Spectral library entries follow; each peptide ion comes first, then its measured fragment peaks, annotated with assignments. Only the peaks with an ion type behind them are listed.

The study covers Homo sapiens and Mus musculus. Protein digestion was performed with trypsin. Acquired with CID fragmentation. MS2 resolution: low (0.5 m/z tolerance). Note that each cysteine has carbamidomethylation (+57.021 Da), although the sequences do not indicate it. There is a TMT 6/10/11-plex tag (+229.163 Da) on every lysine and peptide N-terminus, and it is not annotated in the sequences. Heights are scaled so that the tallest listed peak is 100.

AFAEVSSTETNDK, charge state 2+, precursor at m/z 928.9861
273.21 6 a1+
301.30 14 b1+
376.35 87 y1+
420.28 8 a2+
448.19 25 b2+
491.31 25 y2+ or a3+
519.24 33 b3+
605.30 20 y3+
620.30 15 a4+
648.41 100 b4+
706.39 49 y4+
719.40 10 a5+
747.46 87 b5+
748.52 7 b5+ isotope
834.41 37 b6+
835.40 18 y5+
903.47 24 b7-H2O+
920.17 34 p-H2O++
936.47 19 y6+
1023.47 38 y7+
1110.52 90 y8+
1111.60 9 y8+ isotope
1151.54 29 b9+
1209.58 72 y9+
1320.53 12 y10-H2O+
1321.41 6 y10-H2O+ isotope
1338.62 39 y10+
1366.71 10 b11+
1409.85 27 y11+
1410.93 8 y11+ isotope
1481.80 69 b12+
1482.82 10 b12+ isotope
1556.84 21 y12+
1557.86 5 y12+ isotope
Estimated confidence: high

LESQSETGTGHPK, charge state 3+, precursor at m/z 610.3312
305.73 3 y3++
376.23 7 y1+
443.33 2 b6-H2O++
463.76 11 y7++
472.19 9 b2+
473.34 100 y2+
474.21 12 y2+ isotope
522.21 2 b8-H2O++
572.79 2 b9-H2O++
604.27 14 p-H2O+++
667.41 7 y4+
669.77 8 b11-H2O++
678.93 51 b11++
687.29 6 b4+
744.05 2 y12++
768.42 3 y5+
774.38 2 b5+
903.44 10 b6+
904.58 2 b6+ isotope
1004.60 5 b7+
1061.54 3 b8+
1162.52 5 b9+
1163.48 2 b9+ isotope
1219.72 13 b10+
1220.58 2 b10+ isotope
Estimated confidence: high

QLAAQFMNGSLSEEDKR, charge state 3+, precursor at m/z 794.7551
266.62 100 y2++
324.50 16 y3++
330.24 15 a1+
358.21 56 b1+
388.74 8 y4++
471.25 24 b2+
532.28 49 y2+
542.36 40 b3+
595.60 10 b9++
613.34 21 b4+
625.62 23 y9++
630.47 12 b10-H2O++
682.62 22 y10++
741.29 29 b5+
788.91 16 p-H2O+++
821.48 13 y12++
876.49 8 y13-H2O++
888.56 17 b6+
921.09 52 y14++
956.65 43 y15++
992.56 12 y6+
993.41 9 y6+ isotope
1013.18 83 y16++
1019.64 21 b7+
1104.27 18 b16++
1249.70 7 y9+
1606.78 9 b13+
1850.82 45 b15+
Estimated confidence: high

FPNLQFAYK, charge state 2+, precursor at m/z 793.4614
349.32 15 a1+
376.29 12 y1+
377.23 32 b1+
378.18 2 b1+ isotope
539.33 13 y2+
540.22 2 y2+ isotope
588.28 7 b3+
605.44 5 y8++
610.28 17 y3+
673.35 7 a4+
701.41 5 b4+
757.43 24 y4+
758.36 3 y4+ isotope
829.40 13 b5+
830.20 2 b5+ isotope
885.44 9 y5+
886.50 2 y5+ isotope
976.49 9 b6+
977.51 2 b6+ isotope
998.74 8 y6+
1047.55 5 b7+
1048.57 2 b7+ isotope
1209.91 100 y8+
Estimated confidence: high

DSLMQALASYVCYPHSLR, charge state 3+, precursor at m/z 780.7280
438.48 85 b6++
494.80 100 b7++
545.27 18 b3+
609.29 43 y5+
610.18 23 y5+ isotope
646.35 30 b10-H2O++
676.39 14 b4+
677.03 22 y11++
733.14 17 y12++
769.08 57 y13++
875.30 39 b6+
932.48 48 y7+
1031.49 25 y8+
1059.38 14 b8+
1194.63 16 y9+
1408.57 18 b11+
Estimated confidence: high

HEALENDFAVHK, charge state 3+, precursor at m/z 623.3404
257.25 33 y2++
306.73 12 y3++
367.17 5 b1+
376.33 56 y1+
377.33 6 y1+ isotope
405.36 5 b5++
415.85 37 y5++
473.36 4 y6++
496.38 9 b2+ or y2-NH3+
511.01 12 b7-H2O++
513.34 90 y2+
514.38 7 y2+ isotope
519.90 100 b7++
530.31 10 y7++
567.23 6 b3+
584.41 3 b8-H2O++
593.44 28 b8++
612.42 21 y3+
613.30 3 y3+ isotope
617.52 17 p-H2O+++
628.89 20 b9++
678.25 10 b10++ or y10-H2O++
683.42 15 y4+
684.42 4 y4+ isotope
747.06 28 b11++
809.53 10 b5+
810.38 3 b5+ isotope
1038.61 25 b7+
1185.49 4 b8+
1256.70 6 b9+
1257.74 3 b9+ isotope
1355.73 18 b10+
1356.76 7 b10+ isotope
Estimated confidence: high